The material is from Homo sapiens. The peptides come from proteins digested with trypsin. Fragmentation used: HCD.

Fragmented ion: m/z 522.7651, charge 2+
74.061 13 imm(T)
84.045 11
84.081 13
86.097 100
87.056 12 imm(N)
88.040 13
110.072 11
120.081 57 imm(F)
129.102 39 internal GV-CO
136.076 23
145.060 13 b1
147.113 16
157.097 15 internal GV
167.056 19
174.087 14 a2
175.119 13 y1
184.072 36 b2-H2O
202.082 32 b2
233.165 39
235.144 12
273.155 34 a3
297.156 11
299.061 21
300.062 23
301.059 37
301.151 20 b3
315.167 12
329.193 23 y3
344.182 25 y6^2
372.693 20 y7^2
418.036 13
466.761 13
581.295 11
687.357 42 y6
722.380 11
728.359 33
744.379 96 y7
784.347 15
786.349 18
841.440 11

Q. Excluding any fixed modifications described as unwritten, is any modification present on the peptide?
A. Affirmative: carbamylation on the N-terminus.

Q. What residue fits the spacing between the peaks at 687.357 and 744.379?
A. Gap of 57.022 observed, consistent with residue mass 57.021 for glycine (G).

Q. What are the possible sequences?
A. (+43.01)-TGVGPFNPGR (prob. 0.99)

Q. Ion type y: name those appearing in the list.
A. y1, y3, y6 and y7.